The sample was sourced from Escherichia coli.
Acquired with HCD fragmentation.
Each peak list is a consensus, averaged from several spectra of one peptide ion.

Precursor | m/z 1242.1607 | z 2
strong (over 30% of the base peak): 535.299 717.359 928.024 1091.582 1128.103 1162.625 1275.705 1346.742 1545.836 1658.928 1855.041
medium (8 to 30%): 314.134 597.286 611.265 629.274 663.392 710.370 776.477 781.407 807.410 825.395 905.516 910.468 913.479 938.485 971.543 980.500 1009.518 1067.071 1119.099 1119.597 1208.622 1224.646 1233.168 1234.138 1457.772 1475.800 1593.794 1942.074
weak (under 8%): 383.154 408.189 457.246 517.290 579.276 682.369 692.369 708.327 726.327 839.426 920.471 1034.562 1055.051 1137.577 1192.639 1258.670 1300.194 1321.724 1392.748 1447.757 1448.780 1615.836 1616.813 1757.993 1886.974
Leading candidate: VEPTDSPVIAQALAGEEIKPGPHK (0.99)
Calculated mass: 2482.3068 Da | Cleavages seen: 17 of 23 | Order not fixed by the main ion series: P3-D5, P20-K24
Peak identities: 314.134 int(PTD), 535.299 y5, 597.286 int(PTDSPV), 611.265 b6-H2O, 629.274 b6, 663.392 y6, 708.327 b7-H2O, 726.327 b7, 776.477 y7, 825.395 b8, 905.516 y8, 920.471 b9-H2O, 928.024 y18 2+, 938.485 b9, 971.543 y19 2+, 1009.518 b10, 1034.562 y9, 1091.582 y10, 1119.099 y22-H2O 2+, 1119.597 y22-H2O 2+ isotope, 1128.103 y22 2+, 1137.577 b11, 1162.625 y11, 1192.639 y23 2+, 1208.622 b12, 1258.670 y12-NH3, 1275.705 y12, 1346.742 y13, 1392.748 b14, 1457.772 y14-NH3, 1545.836 y15, 1658.928 y16, 1757.993 y17, 1855.041 y18, 1942.074 y19